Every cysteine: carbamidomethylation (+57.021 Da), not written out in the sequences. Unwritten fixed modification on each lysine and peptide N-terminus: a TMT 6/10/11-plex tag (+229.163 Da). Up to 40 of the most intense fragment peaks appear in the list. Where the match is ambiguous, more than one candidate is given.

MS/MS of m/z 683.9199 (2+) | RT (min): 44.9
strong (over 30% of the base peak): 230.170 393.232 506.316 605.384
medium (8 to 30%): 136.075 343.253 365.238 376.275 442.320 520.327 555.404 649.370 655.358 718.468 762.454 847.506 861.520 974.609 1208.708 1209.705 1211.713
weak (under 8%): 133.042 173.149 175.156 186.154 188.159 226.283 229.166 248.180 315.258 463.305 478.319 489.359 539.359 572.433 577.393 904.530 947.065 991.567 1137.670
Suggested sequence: YIVLEGSK
Certainty: near certain, 99%
PTMs: only the fixed ones
Molecular formula: C58[13C]8H109N11[15N]2O17
Monoisotopic mass: 1365.8273 Da
Precursor error: -1.5 ppm
Bond coverage: 7 of 7
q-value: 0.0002
Measured neutral mass: 1365.825 Da
Peak identities: imm(Y) 136.075, tag ion 230.170, a(1)+ 365.238, y(1)+ 376.275, b(1)+ 393.232, y(2)+ 463.305, a(2)+ 478.319, b(2)+ 506.316, y(3)+ 520.327, a(3)+ 577.393, b(3)+ 605.384, y(4)+ 649.370, b(4)+ 718.468, y(5)+ 762.454, b(5)+ 847.506, y(6)+ 861.520, b(6)+ 904.530, y(7)+ 974.609, b(7)+ 991.567

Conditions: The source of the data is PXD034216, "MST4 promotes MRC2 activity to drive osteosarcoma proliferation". Species of origin: Homo sapiens. Experimental condition: strain: SaOS-2; material: osteosarcoma cells; tmt mix: MST4 overexpression and empty vector control, three replicates each. Enzymatic digestion was performed using trypsin. Acquisition: HCD on Orbitrap Fusion.